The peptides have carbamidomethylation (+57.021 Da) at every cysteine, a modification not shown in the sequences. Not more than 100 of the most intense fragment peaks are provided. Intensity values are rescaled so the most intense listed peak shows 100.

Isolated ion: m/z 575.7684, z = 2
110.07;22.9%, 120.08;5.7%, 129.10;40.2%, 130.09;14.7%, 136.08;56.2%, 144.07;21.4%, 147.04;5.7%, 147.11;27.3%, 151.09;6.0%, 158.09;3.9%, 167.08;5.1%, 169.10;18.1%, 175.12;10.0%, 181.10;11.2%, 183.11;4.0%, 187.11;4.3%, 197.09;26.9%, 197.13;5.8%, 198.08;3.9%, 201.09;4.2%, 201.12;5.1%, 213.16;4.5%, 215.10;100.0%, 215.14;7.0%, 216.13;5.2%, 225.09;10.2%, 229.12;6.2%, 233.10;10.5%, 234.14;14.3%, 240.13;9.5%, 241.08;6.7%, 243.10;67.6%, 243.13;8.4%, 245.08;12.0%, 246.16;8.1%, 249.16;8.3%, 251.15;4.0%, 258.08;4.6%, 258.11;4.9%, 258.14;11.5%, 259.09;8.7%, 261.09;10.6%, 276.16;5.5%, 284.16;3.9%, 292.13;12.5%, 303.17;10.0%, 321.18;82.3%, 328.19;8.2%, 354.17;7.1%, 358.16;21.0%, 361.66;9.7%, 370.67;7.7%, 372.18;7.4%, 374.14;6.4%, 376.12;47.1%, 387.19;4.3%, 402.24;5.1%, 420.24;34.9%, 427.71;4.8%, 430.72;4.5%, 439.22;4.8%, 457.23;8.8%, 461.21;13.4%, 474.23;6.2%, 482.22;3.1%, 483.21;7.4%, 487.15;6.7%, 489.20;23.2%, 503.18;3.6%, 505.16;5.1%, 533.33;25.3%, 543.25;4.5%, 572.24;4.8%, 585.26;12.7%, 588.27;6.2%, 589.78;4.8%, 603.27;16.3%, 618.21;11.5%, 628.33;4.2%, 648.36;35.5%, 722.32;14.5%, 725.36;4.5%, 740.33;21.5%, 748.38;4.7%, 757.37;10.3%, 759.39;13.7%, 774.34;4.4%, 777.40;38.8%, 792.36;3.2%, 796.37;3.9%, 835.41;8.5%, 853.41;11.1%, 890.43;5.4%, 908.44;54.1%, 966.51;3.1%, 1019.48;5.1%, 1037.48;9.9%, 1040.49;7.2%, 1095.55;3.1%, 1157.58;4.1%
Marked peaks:
mz,ion
147.11,y1
234.14,y2
321.18,y3
420.24,y4
533.33,y5
648.36,y6
777.40,y7
908.44,y8
1037.48,y9
243.10,b2
374.14,b3
503.18,b4
618.21,b5
129.10,y1-H2O
130.09,y1-NH3
216.13,y2-H2O
303.17,y3-H2O
402.24,y4-H2O
759.39,y7-H2O
890.43,y8-H2O
225.09,b2-H2O
215.10,a2
169.10,int. VS-H2O
187.11,int. VS
201.12,int. DL-CO
213.16,int. LV
229.12,int. DL
233.10,int. EM-CO
245.08,int. ED
261.09,int. EM
328.19,int. DLV
358.16,int. EDL
376.12,int. MED
457.23,int. EDLV
489.20,int. MEDL
505.16,int. EMED
Peptide call: (ac)-AEMEDLVSSK, probability 0.99
PTMs: acetylation on the N-terminus | Formula: C47H79N11O20S | Calculated monoisotopic mass: 1149.5224 Da | Error: -0.1 ppm | Explained intensity: 59% | Protein match: Myosin-11 (MYH11, P35749) | Organism: Homo sapiens

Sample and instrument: The sample derives from Homo sapiens. The sample: clinical group: histologically normal; time: adult; material: rectum; extract: SDS-PAGE gel protein fractionation; method: gel fractionation, LTQ Orbitrap Elite; fraction: 07. Proteolysis: trypsin. Fragmentation type: HCD.